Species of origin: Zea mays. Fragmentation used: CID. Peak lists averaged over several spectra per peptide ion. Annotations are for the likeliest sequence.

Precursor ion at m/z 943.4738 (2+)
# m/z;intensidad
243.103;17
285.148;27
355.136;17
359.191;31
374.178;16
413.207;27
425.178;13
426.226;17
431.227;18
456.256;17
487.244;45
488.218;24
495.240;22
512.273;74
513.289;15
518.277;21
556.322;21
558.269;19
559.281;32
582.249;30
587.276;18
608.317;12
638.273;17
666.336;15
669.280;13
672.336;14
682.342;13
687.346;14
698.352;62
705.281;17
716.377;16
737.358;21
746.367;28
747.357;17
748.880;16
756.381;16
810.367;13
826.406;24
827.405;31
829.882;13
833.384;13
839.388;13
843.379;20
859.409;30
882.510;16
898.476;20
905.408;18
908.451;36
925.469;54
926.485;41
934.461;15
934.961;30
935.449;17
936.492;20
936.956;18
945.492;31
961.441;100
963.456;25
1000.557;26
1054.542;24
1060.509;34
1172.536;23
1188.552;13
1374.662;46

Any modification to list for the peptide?
No, none.

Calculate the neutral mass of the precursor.
1884.933 Da, which is the difference m/z − 1.00728 multiplied by 2.

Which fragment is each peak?
ion	m/z
y3	359.191
y5	487.244
y6	558.269
y8	746.367
y9	833.384
y11	961.441
y12	1060.509
y13	1188.552
y14	1374.662
y15 2+	737.358
b3	285.148
b4	413.207
b5	512.273
b6	698.352
b7	826.406
b8	925.469
b5-NH3	495.240
b8-NH3	908.451
precursor-H2O 2+	934.461
precursor-NH3 2+	934.961
int(NQ)	243.103
b8 M+1	926.485
precursor-NH3 2+ M+1	935.449

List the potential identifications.
AVNQVWQVGASSTAGAPDK
How sure: 99%
Close rivals: n/a

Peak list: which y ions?
y3, y5, y6, y8, y9, y11, y12, y13, y14 and y15.

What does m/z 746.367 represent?
The peak at m/z 746.367 comes from y8, that is, the last 8 residues (STAGAPDK), charge 1+.

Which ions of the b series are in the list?
b3, b4, b5, b6, b7 and b8.